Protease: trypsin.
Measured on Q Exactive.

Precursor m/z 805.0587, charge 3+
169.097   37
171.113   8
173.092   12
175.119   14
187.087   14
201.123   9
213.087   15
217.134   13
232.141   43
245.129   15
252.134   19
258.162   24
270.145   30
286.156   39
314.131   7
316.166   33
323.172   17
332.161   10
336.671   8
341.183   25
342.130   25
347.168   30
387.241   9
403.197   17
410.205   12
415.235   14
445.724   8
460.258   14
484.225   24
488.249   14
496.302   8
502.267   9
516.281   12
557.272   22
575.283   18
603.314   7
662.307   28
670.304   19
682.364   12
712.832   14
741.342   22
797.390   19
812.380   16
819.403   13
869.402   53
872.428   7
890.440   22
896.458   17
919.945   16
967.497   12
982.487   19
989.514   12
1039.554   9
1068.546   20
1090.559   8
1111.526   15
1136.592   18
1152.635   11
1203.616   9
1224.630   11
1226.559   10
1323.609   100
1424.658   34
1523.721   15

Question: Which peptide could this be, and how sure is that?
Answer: PATAFSPFAVTPDELGAAWHDGR, 0.99

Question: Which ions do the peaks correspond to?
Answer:
169.097: b2
171.113: internal AV
173.092: internal AT
175.119: y1
201.123: internal VT
213.087: internal PD
217.134: internal PF-CO
232.141: y2
245.129: internal PF
252.134: b3-H2O
270.145: b3
316.166: internal PFA
323.172: b4-H2O
332.161: internal FSP
341.183: b4
342.130: internal PDE
347.168: y3
403.197: internal AFSP
415.235: internal PFAV
460.258: a5
484.225: y4
488.249: b5
516.281: internal PFAVT
557.272: b6-H2O
575.283: b6
662.307: y12++
670.304: y5
712.832: y13++
741.342: y6
812.380: y7
819.403: b8
869.402: y8
872.428: b9-H2O
890.440: b9
919.945: y17++
982.487: y9
989.514: b10
1090.559: b11
1111.526: y10
1226.559: y11
1323.609: y12
1424.658: y13
1523.721: y14

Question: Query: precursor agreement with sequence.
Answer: Against the calculated m/z of 805.0572, the error is +1.8 ppm.